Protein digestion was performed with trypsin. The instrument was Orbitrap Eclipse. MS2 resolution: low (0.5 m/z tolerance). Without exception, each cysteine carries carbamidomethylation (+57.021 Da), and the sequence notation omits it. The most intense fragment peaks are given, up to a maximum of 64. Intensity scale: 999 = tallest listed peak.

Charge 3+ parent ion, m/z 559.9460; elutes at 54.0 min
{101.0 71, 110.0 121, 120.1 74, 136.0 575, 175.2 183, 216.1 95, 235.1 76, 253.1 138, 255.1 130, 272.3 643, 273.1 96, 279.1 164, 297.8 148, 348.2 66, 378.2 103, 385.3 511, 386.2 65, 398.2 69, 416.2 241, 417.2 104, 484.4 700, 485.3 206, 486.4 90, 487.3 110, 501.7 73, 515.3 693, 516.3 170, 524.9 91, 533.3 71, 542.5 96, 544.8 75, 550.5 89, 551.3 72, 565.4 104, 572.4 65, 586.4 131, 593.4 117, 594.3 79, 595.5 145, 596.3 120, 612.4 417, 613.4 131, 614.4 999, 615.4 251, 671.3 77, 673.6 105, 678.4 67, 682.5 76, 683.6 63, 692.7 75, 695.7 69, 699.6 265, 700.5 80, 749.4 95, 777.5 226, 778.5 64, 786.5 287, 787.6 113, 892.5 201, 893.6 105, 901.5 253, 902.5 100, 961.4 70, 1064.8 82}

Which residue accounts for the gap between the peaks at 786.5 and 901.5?
A gap of 115.0 fits aspartate (D), residue mass 115.0.

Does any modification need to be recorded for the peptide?
No modifications to list.

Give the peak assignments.
m/z 175.2: y1
m/z 272.3: y2
m/z 385.3: y3
m/z 484.4: y4
m/z 612.4: y5
m/z 699.6: y6
m/z 786.5: y7
m/z 901.5: y8
m/z 253.1: b2
m/z 416.2: b3
m/z 515.3: b4
m/z 614.4: b5
m/z 777.5: b6
m/z 892.5: b7
m/z 595.5: y5-NH3
m/z 682.5: y6-NH3
m/z 235.1: b2-H2O
m/z 398.2: b3-H2O
m/z 961.4: b8-H2O
m/z 524.9: b9-H2O++
m/z 487.3: a4
m/z 586.4: a5
m/z 749.4: a6
m/z 136.0: immonium Y
m/z 386.2: y3 iso1
m/z 485.3: y4 iso1
m/z 516.3: b4 iso1
m/z 613.4: y5 iso1
m/z 615.4: b5 iso1
m/z 700.5: y6 iso1
m/z 778.5: b6 iso1
m/z 787.6: y7 iso1
m/z 893.6: b7 iso1
m/z 902.5: y8 iso1

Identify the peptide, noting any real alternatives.
HDYVVYDSSQVLPR (0.99)

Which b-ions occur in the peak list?
b2, b3, b4, b5, b6 and b7.